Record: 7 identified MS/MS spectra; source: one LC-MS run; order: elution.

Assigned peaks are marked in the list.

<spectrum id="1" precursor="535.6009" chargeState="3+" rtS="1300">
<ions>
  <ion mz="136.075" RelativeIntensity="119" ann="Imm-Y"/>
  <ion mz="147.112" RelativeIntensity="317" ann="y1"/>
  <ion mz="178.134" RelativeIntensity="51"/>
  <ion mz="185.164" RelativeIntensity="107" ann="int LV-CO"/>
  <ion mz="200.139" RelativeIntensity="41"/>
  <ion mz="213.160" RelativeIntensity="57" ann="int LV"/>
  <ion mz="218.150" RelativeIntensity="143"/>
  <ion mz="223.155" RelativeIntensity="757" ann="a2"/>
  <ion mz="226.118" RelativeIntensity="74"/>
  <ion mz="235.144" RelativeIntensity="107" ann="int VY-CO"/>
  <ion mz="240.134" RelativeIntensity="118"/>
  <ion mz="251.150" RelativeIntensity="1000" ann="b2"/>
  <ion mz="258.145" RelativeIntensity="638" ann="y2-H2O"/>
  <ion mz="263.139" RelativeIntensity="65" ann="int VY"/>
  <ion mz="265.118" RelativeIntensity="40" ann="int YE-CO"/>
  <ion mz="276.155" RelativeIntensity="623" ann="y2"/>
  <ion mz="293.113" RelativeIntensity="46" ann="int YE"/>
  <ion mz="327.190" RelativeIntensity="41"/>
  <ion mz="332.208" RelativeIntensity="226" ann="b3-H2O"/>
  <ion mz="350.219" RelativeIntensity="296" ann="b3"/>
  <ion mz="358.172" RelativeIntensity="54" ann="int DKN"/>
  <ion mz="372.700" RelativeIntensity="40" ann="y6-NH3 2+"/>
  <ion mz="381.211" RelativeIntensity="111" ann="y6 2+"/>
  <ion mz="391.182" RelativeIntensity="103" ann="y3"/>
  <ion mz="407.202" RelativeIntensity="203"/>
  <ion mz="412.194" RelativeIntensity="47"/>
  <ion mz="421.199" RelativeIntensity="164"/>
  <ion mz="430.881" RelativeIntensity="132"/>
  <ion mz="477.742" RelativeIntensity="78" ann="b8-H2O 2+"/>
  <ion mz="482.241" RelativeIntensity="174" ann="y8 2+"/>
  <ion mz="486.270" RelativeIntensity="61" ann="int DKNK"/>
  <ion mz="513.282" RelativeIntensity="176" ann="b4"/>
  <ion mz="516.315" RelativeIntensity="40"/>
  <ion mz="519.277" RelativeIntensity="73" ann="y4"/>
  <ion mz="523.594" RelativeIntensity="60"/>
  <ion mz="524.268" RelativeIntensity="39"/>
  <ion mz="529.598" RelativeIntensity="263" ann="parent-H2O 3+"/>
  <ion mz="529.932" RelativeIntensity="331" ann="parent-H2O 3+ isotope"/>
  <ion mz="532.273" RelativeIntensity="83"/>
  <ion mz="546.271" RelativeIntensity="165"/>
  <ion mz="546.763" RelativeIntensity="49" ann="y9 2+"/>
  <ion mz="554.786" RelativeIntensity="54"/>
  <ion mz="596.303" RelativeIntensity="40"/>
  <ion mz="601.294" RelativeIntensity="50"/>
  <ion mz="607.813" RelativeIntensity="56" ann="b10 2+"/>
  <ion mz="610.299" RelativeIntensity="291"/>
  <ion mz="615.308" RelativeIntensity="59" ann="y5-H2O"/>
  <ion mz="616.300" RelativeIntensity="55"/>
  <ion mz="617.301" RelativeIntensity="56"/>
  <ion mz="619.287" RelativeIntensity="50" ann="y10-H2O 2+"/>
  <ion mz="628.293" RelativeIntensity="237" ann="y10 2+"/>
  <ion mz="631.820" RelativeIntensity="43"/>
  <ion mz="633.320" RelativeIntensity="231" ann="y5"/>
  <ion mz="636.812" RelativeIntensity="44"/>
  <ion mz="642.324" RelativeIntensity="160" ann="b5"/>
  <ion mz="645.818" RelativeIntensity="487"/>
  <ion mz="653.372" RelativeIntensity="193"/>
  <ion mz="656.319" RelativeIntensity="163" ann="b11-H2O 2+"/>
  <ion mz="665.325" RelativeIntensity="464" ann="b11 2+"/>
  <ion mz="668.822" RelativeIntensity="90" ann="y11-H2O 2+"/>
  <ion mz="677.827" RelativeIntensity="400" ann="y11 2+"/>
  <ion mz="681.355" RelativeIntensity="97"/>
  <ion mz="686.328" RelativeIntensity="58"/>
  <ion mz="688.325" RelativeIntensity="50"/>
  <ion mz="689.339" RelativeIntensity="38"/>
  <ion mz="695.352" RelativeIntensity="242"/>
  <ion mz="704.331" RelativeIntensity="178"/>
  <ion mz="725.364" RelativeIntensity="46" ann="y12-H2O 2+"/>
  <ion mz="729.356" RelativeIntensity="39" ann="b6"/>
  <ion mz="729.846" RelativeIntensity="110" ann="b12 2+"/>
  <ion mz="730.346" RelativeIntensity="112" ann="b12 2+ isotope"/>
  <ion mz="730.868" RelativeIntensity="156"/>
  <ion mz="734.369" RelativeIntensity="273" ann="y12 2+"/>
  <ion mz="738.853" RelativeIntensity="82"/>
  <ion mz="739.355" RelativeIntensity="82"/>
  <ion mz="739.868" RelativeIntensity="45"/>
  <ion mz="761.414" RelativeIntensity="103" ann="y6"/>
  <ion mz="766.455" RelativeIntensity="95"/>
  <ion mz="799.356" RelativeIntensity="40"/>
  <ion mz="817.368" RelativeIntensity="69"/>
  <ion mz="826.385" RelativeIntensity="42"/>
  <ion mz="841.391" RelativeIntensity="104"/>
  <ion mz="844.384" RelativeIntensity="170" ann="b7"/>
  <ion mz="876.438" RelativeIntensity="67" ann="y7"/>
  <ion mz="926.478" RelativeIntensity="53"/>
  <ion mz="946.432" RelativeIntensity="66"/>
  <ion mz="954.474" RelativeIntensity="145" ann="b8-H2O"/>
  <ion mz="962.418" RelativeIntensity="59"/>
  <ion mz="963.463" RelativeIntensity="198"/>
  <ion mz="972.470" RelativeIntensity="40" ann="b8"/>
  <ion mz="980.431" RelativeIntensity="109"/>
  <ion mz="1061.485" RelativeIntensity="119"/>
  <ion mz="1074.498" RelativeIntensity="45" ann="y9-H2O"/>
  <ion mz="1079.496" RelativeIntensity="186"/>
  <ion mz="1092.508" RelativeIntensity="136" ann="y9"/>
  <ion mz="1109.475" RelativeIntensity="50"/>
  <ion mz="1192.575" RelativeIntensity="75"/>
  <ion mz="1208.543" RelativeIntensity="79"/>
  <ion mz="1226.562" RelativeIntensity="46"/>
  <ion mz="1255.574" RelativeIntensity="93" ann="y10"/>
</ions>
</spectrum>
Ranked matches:
#1 HLVYESDKNKDEK	0.99
Share of listed intensity explained: 64%
Order not fixed by the main ion series: none

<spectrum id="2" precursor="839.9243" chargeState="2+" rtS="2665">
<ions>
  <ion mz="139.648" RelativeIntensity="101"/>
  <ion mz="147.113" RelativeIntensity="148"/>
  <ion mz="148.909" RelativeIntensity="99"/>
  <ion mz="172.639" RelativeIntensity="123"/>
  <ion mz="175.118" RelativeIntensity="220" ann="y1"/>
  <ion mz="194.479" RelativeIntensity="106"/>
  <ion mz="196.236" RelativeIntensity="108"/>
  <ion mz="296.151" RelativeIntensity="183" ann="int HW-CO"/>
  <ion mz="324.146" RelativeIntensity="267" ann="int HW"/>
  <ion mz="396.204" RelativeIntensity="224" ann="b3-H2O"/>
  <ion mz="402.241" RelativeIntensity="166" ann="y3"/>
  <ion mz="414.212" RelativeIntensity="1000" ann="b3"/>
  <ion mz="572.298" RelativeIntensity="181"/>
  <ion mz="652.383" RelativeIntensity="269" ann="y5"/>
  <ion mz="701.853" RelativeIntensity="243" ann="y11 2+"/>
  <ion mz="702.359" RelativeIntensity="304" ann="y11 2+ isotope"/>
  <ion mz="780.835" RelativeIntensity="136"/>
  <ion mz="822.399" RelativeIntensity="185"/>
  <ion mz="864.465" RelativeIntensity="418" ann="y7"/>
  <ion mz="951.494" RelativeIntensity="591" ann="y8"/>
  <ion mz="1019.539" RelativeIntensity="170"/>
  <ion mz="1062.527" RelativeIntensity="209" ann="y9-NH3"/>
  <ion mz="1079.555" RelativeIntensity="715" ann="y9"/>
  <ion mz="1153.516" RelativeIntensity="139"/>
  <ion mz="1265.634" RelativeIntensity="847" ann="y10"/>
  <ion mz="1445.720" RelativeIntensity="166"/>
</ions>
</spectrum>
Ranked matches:
#1 LYHWQSPDIHQVR	0.99
Share of listed intensity explained: 77%
Order not fixed by the main ion series: L1-Y2, P7-D8, I9-H10, Q11-V12

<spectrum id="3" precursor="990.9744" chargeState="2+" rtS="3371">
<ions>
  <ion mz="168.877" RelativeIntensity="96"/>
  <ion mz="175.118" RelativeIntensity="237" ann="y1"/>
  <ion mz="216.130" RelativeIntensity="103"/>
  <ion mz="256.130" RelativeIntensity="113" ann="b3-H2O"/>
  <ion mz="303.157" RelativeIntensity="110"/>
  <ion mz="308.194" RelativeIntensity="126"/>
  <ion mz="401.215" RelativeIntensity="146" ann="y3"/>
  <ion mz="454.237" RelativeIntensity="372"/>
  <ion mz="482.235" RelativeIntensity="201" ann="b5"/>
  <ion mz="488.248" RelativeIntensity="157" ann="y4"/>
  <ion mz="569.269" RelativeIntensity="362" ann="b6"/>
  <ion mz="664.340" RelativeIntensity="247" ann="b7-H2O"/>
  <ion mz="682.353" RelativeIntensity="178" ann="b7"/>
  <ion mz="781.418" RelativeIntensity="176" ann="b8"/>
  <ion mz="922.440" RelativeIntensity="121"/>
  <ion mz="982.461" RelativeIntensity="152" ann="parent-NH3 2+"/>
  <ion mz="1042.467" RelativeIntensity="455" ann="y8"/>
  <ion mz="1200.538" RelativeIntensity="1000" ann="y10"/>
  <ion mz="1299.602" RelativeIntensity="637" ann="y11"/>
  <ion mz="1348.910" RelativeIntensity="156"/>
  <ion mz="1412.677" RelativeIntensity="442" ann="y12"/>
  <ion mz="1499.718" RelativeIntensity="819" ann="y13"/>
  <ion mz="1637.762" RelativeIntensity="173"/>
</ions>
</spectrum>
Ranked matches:
#1 TTAAHSLVGTPYYMSPER	0.90
Share of listed intensity explained: 81%
Order not fixed by the main ion series: T1-H5, G9-T10, P11-M14, P16-E17

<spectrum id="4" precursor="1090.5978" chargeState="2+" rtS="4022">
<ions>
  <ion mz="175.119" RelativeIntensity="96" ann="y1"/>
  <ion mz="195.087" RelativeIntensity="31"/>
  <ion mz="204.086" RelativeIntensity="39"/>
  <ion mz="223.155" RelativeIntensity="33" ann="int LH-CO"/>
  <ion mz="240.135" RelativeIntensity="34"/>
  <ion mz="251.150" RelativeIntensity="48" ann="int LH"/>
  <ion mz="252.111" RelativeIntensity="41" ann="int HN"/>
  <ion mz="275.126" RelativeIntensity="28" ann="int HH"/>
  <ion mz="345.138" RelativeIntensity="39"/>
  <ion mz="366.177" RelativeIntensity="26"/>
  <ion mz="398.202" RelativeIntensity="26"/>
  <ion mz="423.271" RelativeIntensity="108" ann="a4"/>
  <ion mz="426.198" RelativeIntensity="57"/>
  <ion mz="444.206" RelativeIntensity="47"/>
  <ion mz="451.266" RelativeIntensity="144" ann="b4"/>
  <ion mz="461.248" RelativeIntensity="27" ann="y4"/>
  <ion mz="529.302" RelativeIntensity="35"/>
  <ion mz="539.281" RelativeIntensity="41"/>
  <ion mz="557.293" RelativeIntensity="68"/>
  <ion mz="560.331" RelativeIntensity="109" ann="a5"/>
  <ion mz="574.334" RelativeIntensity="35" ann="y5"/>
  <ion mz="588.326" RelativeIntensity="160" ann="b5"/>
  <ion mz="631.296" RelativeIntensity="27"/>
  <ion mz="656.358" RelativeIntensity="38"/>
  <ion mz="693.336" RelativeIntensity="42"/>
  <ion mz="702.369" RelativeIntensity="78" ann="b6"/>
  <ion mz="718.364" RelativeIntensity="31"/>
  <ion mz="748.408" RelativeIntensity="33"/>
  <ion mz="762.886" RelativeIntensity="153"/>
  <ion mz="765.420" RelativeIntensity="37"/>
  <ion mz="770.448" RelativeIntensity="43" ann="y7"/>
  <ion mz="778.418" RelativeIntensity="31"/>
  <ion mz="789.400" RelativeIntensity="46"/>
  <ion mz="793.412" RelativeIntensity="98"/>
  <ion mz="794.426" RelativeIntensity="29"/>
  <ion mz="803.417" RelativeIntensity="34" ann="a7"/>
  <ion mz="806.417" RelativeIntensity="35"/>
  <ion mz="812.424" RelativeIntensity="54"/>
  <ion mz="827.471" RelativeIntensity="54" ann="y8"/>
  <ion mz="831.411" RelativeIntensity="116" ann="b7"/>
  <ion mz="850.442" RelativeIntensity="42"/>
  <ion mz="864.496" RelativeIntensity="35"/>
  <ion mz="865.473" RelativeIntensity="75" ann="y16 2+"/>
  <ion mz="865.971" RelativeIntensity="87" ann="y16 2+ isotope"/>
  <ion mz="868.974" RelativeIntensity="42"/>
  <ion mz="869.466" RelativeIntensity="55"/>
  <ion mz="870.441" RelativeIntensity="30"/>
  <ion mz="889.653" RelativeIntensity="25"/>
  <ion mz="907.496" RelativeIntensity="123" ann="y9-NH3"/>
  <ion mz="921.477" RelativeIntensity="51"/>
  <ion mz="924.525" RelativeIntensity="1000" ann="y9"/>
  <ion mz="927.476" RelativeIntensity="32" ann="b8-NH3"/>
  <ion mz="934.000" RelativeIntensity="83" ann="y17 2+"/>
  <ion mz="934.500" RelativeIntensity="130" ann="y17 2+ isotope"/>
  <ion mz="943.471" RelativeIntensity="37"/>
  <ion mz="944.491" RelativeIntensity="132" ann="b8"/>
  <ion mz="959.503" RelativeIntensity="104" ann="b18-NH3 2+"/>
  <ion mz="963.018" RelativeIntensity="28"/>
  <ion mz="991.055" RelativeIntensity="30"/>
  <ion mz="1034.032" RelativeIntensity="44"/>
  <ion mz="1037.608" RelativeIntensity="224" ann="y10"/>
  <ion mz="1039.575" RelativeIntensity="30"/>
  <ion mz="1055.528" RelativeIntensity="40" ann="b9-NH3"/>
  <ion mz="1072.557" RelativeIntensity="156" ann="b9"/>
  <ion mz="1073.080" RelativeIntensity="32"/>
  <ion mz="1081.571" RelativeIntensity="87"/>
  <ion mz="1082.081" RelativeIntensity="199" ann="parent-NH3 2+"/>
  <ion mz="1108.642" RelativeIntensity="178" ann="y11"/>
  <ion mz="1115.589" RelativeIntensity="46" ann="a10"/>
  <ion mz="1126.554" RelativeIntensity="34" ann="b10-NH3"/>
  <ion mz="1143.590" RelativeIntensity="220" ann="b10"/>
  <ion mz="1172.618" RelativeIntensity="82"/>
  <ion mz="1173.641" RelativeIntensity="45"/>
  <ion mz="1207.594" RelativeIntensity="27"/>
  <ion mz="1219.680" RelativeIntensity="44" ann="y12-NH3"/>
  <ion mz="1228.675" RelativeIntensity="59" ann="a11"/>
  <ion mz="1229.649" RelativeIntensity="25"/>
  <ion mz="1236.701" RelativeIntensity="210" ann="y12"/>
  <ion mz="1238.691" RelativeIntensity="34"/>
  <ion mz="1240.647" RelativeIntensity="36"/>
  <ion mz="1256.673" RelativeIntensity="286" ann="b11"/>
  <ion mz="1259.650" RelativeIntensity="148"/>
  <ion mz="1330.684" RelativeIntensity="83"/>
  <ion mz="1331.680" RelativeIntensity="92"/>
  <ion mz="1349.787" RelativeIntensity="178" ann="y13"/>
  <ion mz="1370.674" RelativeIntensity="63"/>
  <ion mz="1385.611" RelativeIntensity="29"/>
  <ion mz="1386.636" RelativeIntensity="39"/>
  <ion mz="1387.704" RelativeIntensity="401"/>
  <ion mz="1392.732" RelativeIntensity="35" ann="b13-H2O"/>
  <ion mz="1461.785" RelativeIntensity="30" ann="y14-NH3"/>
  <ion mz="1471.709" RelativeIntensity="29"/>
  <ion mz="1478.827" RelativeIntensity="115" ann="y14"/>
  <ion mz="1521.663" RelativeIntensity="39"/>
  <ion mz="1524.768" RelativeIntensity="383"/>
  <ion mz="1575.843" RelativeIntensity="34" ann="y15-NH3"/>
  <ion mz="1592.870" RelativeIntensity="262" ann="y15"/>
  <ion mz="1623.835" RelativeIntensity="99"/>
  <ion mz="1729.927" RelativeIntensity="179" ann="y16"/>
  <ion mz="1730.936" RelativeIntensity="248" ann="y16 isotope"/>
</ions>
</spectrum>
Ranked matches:
#1 LSLHHNELQALPGPVLSQAR	0.99
Share of listed intensity explained: 63%
Order not fixed by the main ion series: L1-L3, P14-V15, S17-A19
Likely interfering peptide: AGESVLVHGASGGVGLAAC[+57.0215]QIAR/2 at m/z 1090.56, with 345.138 is b4, 444.206 is b5, 557.293 is b6, 656.358 is b7, 718.364 is y6, 789.400 is y7, 850.442 is b9, 921.477 is b10, 1172.618 is y12, 1259.650 is y13, 1330.684 is y14, 1387.704 is y15, 1524.768 is y16, 1623.835 is y17

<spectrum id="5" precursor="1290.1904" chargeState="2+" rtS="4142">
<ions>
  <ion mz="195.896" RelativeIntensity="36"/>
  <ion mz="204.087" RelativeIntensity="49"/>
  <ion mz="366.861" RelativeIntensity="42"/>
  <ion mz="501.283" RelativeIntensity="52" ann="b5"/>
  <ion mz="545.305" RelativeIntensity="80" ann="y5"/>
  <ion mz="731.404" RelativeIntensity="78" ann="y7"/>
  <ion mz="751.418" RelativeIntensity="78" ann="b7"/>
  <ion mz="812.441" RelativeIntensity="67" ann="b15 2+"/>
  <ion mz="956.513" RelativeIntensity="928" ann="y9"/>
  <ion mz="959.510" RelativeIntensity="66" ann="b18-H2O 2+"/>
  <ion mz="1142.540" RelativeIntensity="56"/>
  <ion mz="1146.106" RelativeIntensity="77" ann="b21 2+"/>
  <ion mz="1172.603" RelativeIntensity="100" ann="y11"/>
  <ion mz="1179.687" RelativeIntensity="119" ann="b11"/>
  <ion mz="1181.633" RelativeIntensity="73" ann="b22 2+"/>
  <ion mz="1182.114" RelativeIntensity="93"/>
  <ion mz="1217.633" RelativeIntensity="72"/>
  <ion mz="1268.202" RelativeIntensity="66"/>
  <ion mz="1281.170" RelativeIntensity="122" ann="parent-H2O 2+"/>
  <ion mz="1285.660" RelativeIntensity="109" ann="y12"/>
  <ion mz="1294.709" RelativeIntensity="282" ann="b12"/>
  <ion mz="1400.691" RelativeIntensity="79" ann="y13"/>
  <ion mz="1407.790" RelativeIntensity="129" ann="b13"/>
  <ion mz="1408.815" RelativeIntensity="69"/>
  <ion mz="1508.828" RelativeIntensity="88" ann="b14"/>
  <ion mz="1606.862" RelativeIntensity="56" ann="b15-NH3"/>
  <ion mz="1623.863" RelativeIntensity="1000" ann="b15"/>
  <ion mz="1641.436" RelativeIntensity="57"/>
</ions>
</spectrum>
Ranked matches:
#1 VASSRLHTTLLDITDPQSVQQAAK	0.90
Share of listed intensity explained: 87%
Order not fixed by the main ion series: V1-R5, L6-H7, T8-L11, P16-Q17, S18-V19, A23-K24

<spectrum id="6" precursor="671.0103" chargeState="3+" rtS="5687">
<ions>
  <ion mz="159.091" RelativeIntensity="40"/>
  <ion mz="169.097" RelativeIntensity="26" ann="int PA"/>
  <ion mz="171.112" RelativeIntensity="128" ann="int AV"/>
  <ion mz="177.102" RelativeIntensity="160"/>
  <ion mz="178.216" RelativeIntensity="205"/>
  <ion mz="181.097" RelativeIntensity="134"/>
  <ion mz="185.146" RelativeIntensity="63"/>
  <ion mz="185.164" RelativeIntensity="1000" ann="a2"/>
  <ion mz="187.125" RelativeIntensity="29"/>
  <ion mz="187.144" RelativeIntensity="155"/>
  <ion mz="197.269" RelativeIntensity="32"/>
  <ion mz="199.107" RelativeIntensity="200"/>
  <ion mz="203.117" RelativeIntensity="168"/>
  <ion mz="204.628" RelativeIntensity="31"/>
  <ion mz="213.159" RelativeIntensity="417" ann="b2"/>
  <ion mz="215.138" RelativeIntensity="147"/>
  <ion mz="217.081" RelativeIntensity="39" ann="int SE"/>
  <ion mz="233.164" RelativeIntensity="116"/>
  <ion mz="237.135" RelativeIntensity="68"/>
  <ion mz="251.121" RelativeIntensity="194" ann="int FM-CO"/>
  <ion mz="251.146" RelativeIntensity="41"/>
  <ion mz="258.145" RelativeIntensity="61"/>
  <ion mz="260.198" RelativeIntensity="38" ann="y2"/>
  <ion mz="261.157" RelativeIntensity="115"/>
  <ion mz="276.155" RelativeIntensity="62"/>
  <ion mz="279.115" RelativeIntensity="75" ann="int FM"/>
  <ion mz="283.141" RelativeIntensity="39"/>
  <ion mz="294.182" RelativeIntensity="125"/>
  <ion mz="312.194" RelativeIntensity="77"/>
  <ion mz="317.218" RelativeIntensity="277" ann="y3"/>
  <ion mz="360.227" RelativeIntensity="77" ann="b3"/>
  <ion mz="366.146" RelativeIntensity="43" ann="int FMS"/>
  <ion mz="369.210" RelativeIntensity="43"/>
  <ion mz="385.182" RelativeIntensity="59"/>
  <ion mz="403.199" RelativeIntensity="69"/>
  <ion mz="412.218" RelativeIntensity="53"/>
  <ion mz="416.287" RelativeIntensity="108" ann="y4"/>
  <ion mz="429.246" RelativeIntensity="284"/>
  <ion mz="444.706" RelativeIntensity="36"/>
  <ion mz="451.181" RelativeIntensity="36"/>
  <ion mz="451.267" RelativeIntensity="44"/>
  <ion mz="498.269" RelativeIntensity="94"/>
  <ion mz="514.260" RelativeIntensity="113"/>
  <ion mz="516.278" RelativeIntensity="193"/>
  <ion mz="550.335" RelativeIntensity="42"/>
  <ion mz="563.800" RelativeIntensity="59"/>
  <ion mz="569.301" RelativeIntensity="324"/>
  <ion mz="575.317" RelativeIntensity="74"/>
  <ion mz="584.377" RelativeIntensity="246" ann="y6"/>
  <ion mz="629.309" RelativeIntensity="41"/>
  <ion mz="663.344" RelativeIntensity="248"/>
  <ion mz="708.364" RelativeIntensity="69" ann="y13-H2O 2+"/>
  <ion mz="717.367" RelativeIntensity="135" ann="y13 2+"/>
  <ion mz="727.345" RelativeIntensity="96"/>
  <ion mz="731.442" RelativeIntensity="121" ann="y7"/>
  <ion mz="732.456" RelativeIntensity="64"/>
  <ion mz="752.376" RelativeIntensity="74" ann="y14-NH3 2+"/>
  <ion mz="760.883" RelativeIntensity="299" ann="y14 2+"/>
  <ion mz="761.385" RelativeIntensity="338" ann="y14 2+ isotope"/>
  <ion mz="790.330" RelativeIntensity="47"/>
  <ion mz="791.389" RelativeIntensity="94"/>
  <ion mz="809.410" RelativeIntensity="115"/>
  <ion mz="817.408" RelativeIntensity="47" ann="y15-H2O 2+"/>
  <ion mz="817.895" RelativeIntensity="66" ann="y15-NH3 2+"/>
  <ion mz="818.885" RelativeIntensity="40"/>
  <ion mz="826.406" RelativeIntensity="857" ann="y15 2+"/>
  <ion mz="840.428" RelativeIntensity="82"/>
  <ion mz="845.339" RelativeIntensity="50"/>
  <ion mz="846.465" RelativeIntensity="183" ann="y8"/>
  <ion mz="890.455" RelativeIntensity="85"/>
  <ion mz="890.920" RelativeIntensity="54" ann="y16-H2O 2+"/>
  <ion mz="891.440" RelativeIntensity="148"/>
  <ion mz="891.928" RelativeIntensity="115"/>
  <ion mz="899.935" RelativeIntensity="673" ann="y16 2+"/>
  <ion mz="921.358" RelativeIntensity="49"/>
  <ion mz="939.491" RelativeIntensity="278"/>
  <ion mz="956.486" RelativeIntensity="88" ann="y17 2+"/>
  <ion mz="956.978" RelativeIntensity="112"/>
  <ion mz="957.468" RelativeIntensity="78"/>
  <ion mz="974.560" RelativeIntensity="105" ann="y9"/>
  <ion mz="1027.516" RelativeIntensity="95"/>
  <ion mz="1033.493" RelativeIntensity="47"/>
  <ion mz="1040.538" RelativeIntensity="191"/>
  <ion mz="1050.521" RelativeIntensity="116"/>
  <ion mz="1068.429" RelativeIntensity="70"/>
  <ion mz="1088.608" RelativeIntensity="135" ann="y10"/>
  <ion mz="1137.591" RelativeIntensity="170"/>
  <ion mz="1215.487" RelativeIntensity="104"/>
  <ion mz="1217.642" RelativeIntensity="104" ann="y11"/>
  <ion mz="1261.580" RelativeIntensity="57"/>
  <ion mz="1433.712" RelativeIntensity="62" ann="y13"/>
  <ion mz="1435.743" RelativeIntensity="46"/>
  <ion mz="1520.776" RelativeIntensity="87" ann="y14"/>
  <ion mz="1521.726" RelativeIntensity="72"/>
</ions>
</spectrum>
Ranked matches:
#1 VLFMSSEENKDFPAVGLK	0.99
Share of listed intensity explained: 49%
Order not fixed by the main ion series: S6-E7, P13-A14, L17-K18
Likely interfering peptide: GFPTIYFSPANK/2 at m/z 671.34, with 261.157 is y2, 403.199 is b4, 429.246 is y4, 516.278 is b5, 663.344 is y6, 939.491 is y8, 1040.538 is y9, 1137.591 is y10

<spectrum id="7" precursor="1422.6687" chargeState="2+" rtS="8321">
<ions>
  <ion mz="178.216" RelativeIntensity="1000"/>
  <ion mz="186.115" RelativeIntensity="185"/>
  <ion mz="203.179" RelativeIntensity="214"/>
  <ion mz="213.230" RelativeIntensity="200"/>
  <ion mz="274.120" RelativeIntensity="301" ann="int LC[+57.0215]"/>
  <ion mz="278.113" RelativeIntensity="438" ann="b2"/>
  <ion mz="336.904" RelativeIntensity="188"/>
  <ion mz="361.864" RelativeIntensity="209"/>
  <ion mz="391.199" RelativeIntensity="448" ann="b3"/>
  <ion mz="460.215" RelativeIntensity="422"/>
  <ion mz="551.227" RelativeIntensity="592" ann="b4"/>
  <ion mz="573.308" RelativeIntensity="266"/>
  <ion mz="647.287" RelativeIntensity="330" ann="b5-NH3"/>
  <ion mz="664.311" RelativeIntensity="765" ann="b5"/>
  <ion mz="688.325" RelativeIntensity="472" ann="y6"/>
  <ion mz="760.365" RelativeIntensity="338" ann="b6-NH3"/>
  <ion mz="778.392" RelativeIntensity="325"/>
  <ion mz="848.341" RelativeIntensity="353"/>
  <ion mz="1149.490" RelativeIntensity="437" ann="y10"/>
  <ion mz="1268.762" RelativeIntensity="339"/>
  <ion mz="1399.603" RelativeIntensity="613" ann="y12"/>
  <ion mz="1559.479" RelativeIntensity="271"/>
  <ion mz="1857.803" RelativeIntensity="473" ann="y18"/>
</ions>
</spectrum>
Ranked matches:
#1 YNLC[+57.0215]IIPIGGGTSVSYGLMC[+57.0215]PADETR	0.90
Share of listed intensity explained: 57%
Order not fixed by the main ion series: Y1-N2, I6-I8, G9-V14, S15-Y16, G17-C20, P21-R26

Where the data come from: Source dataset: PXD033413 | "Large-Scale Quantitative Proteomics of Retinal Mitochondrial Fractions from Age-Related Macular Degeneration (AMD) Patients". Species: Homo sapiens. The sample: material: retinal pigment epithelium, organelle-enriched fraction; clinical group: early AMD (Minnesota Grading System stage 2). Protease: trypsin. MS instrument: Orbitrap Fusion Lumos.